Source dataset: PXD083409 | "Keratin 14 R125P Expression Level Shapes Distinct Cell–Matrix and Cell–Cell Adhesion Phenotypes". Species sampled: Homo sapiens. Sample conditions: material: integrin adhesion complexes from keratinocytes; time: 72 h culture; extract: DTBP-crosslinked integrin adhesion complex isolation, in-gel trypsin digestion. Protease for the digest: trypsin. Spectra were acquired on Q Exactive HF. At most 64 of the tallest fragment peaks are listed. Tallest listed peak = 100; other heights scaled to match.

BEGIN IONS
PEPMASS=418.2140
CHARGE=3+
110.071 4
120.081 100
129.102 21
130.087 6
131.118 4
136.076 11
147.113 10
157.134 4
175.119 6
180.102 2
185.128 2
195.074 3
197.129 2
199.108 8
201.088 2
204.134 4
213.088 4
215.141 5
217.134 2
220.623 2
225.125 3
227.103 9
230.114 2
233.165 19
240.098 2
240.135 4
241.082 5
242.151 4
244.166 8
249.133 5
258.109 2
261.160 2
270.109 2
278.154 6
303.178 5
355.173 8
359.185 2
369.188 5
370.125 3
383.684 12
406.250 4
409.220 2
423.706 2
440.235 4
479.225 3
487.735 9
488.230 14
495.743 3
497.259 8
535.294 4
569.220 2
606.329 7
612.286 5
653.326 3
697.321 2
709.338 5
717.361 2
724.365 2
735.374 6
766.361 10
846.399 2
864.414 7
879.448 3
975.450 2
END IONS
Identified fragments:
* 120.08 = immonium F
* 129.10 = y1-H2O
* 233.17 = a2
* 488.23 = y8-NH3^2
* 147.11 = y1
* 487.74 = y8-H2O^2
* 606.33 = y5
* 864.41 = y7
* 130.09 = y1-NH3
* 735.37 = y6
* 278.15 = y2
* 406.25 = y3
* 242.15 = int. LQ
* 535.29 = y4
* 359.19 = y6-H2O^2
* 261.16 = b2
* 423.71 = y7-H2O^2
* 846.40 = y7-H2O
* 975.45 = y8-NH3
* 230.11 = int. QE-CO
* 240.10 = int. QE-H2O
* 201.09 = int. EA
* 717.36 = y6-H2O
* 258.11 = int. QE
Assignment: FLQEEAEKMK (prob. 99%)
Chemical formula: C55H89N13O18S
Theoretical neutral mass: 1251.6169 Da
Explained intensity: 56%
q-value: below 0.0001
From protein: Plectin (PLEC, Q15149)
Taxon: Homo sapiens
Precursor neutral mass: 1251.620 Da